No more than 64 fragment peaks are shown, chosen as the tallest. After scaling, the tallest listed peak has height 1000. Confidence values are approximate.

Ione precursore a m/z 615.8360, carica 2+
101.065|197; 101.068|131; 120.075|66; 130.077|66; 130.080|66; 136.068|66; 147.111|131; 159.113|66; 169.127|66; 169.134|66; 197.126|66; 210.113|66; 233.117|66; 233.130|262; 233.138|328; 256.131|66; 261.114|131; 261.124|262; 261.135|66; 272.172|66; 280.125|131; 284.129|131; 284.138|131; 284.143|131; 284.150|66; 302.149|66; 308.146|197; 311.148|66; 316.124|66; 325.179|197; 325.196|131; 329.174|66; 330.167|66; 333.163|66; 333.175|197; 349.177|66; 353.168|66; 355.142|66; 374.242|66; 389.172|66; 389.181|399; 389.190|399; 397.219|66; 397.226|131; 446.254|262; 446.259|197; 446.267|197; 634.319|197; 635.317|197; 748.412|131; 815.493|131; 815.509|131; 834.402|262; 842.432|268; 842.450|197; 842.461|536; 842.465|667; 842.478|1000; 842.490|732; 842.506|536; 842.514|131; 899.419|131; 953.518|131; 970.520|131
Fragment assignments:
| m/z | ion |
|---|---|
| 147.11 | y1 +K |
| 333.18 | y3 +GE |
| 446.26 | y4 +L |
| 842.48 | y7 +PWI |
| 970.52 | y8 +Q |
| 261.12 | b2 +M[Oxidation]L |
| 389.18 | b3 +Q |
| 953.52 | y8-NH3 |
| 197.13 | b2-CH4SO |
| 233.13 | a2 |
| 397.22 | internal-PWI |
Likeliest peptide: M[Oxidation]LQPWILGEK
Assignment confidence: 0.98
Modified residues: oxidation on M1
Elemental formula: C57H91N13O15S
Monoisotopic mass: 1229.6478 Da
Precursor error: +7.8 ppm
Cleavages seen: 5 of 9
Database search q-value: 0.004
Measured neutral mass: 1229.657 Da
Specificity: one end was not made by the enzyme

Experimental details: Species: Chlamydomonas reinhardtii. Enzyme used for proteolysis: trypsin. Acquired on TripleTOF 5600.